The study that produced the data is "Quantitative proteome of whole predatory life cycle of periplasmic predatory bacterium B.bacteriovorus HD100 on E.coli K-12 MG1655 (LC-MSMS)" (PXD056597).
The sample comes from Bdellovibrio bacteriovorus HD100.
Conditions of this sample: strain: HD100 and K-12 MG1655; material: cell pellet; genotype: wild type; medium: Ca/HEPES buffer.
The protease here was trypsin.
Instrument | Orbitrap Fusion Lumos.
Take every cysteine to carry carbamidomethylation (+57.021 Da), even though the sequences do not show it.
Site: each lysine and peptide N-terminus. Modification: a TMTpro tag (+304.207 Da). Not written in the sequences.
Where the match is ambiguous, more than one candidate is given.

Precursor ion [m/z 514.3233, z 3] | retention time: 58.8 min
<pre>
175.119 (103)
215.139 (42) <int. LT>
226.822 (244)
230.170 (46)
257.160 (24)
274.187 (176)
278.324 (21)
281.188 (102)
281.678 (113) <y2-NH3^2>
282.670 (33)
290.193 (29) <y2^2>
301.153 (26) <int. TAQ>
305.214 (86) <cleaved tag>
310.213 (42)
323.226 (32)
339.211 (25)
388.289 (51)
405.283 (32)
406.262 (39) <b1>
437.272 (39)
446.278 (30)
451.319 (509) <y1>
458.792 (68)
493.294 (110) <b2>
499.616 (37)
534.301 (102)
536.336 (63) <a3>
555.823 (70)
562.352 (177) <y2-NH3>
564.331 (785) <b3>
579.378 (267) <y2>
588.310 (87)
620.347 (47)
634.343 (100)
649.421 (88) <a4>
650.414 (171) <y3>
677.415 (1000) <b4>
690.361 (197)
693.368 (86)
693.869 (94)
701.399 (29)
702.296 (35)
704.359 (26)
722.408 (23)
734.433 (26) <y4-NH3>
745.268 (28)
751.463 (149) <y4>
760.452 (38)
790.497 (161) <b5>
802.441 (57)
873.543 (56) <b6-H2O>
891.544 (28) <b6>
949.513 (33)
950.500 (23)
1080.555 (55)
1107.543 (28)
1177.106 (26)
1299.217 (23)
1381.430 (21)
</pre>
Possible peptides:
1) TSALLTAQK (99%)
Mods: only the fixed ones
Chemical formula: C56[13C]14H123N13[15N]4O20
Calculated monoisotopic mass: 1539.9481 Da
Bond coverage: 8 of 8
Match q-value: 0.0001
Protein match: Putative helicase/SNF2 family domain protein (Bd1666, Q6MMG5)
Location: 357-365
Neutral mass: 1539.948 Da
Residues the ladder does not order: none